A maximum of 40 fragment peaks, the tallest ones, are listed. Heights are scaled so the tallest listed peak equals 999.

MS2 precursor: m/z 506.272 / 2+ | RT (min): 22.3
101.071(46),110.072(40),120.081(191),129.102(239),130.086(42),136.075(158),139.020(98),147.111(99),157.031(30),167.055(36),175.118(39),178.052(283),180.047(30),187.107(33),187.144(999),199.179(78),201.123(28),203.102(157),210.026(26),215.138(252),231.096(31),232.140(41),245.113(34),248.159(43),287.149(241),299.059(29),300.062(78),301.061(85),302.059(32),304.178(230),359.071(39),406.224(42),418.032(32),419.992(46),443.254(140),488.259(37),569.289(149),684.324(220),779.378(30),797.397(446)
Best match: TLIDYSATK [0.99]
Mods: none; Formula: C45H74N10O16; Monoisotopic mass: 1010.5284 Da; Share of listed intensity explained: 58%; Backbone bonds with an ion: 6 of 8; Organism: Bacillus subtilis
Fragment matches:
101.071(46) [?],110.072(40) [?],120.081(191) [?],129.102(239) [y_1-H2O],130.086(42) [y_1-NH3],136.075(158) [imm(Y)],139.020(98) [?],147.111(99) [y_1],157.031(30) [?],167.055(36) [?],175.118(39) [?],178.052(283) [?],180.047(30) [?],187.107(33) [?],187.144(999) [a_2],199.179(78) [?],201.123(28) [?],203.102(157) [?],210.026(26) [?],215.138(252) [b_2],231.096(31) [?],232.140(41) [?],245.113(34) [?],248.159(43) [y_2],287.149(241) [?],299.059(29) [?],300.062(78) [?],301.061(85) [?],302.059(32) [?],304.178(230) [?],359.071(39) [?],406.224(42) [y_4],418.032(32) [?],419.992(46) [?],443.254(140) [b_4],488.259(37) [?],569.289(149) [y_5],684.324(220) [y_6],779.378(30) [y_7-H2O],797.397(446) [y_7]

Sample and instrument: The biological source of the sample is Bacillus subtilis. The sample: strain: NCIB3610. Proteins were digested with trypsin. Spectra from Q Exactive.